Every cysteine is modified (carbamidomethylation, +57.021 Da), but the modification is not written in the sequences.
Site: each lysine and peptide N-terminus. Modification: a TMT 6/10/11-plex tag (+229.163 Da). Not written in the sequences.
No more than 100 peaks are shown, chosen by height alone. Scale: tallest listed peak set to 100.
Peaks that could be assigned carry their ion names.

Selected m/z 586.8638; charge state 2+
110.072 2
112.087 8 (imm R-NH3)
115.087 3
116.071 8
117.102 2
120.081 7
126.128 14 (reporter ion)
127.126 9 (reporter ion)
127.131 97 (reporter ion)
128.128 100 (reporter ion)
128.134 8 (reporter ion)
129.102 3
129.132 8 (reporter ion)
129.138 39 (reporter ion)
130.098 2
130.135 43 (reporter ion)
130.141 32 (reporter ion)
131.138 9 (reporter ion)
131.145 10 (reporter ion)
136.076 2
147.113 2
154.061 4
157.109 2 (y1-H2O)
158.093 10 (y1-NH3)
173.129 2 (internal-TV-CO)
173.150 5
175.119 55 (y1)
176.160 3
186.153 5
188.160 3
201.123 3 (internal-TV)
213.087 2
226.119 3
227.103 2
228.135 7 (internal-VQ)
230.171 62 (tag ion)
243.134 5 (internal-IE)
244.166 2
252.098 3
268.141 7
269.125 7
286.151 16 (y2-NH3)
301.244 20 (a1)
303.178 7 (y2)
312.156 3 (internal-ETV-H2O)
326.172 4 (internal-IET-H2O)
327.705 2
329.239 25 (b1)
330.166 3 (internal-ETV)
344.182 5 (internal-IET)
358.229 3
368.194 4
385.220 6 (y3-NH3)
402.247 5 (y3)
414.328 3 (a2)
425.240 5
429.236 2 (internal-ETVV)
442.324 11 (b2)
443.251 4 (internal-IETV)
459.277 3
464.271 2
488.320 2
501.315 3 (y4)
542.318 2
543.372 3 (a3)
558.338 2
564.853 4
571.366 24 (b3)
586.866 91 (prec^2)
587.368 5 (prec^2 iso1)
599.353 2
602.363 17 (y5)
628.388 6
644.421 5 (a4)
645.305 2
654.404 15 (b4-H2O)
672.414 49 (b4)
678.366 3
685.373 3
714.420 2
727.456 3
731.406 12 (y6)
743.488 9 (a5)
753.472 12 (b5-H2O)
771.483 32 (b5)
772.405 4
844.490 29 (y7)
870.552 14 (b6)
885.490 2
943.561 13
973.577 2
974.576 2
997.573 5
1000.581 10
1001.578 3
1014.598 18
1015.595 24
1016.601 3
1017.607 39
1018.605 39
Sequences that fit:
  VIETVVQR - 99%
Mods: only the fixed ones; Elemental formula: C49[13C]4H94N13[15N]O15; Calculated monoisotopic mass: 1171.7128 Da; Error: +0.2 ppm; Share of listed intensity explained: 77%; Cleavages seen: 7 of 7; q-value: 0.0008; Taxon: Drosophila melanogaster; Residues the ladder does not order: none

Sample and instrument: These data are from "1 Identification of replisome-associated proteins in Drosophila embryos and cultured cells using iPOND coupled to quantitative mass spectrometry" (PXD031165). The sample comes from Drosophila melanogaster. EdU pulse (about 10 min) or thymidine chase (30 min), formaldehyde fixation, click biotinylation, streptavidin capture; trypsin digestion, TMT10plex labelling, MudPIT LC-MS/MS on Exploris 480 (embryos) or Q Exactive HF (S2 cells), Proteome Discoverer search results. Sample conditions: extract: iPOND streptavidin pull-down of EdU-labelled nascent chromatin; multiplexed conditions: EdU pulse and thymidine chase replicates. The digestion used trypsin. Ions fragmented via HCD.